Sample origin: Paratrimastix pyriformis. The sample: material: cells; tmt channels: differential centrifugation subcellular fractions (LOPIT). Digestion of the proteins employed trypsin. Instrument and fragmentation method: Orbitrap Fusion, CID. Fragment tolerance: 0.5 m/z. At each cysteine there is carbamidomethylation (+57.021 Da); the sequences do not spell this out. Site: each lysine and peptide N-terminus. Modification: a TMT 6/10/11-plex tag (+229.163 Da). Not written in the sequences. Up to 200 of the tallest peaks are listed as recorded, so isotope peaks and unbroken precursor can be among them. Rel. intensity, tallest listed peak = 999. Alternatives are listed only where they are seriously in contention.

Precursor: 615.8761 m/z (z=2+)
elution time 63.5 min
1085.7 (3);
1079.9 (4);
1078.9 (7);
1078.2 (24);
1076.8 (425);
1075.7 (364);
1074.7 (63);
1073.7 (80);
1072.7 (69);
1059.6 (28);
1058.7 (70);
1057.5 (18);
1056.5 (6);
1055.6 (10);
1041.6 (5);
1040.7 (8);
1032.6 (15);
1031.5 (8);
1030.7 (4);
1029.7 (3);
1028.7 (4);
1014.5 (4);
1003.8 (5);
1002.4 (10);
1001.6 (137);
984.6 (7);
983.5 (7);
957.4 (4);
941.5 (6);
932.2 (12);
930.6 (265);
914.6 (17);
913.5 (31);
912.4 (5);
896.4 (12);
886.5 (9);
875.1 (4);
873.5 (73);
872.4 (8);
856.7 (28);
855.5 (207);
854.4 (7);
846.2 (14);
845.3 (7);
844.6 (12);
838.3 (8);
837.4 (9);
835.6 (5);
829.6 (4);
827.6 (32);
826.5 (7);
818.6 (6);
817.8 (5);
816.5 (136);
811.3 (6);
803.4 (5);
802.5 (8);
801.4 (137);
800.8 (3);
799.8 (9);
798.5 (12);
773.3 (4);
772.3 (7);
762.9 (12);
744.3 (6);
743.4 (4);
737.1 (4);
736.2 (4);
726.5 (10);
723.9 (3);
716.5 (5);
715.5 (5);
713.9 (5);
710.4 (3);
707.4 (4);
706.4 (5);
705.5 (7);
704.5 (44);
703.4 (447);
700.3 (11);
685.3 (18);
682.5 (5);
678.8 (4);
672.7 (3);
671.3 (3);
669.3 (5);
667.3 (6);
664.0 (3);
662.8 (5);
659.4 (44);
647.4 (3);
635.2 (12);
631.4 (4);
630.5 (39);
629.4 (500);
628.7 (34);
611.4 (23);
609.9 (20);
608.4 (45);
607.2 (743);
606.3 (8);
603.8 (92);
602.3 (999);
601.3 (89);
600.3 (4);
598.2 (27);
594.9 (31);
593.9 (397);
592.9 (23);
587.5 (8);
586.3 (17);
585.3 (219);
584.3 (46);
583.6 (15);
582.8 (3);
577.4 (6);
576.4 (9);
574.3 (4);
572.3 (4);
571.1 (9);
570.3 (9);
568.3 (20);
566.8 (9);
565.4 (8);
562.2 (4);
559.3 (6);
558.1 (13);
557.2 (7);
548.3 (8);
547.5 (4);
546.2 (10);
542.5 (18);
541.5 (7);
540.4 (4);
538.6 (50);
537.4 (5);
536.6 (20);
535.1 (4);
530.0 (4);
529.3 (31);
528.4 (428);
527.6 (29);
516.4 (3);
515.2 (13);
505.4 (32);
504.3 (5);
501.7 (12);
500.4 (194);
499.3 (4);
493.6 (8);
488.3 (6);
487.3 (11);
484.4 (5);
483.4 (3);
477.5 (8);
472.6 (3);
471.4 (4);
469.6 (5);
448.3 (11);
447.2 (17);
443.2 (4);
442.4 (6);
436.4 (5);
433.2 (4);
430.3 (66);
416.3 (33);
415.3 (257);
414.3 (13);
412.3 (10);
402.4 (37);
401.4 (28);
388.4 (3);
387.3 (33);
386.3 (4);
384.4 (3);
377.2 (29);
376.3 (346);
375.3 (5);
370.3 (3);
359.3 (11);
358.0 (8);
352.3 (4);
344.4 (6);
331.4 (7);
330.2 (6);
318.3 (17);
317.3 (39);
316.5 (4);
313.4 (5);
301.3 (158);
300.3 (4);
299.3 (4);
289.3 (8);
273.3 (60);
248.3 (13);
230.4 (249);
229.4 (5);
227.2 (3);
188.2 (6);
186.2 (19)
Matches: {"ANLTPEK": 0.99}
Formula: C49[13C]8H97N11[15N]2O16 | Calculated monoisotopic mass: 1229.7385 Da | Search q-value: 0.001 | Species: Paratrimastix pyriformis
Peak identities: 273.3 is a(1), 301.3 is b(1), 376.3 is y(1), 377.2 is y(1) 13C, 387.3 is a(2), 415.3 is b(2), 416.3 is b(2) 13C, 500.4 is a(3), 505.4 is y(2), 528.4 is b(3), 529.3 is b(3) 13C, 585.3 is y(3)-NH3, 586.3 is y(3)-NH3 13C, 602.3 is y(3), 607.2 is precursor-H2O++, 611.4 is b(4)-H2O, 629.4 is b(4), 630.5 is b(4) 13C, 703.4 is y(4), 704.5 is y(4) 13C, 816.5 is y(5), 827.6 is a(6), 855.5 is b(6), 913.5 is y(6)-NH3, 914.6 is y(6)-NH3 13C, 930.6 is y(6)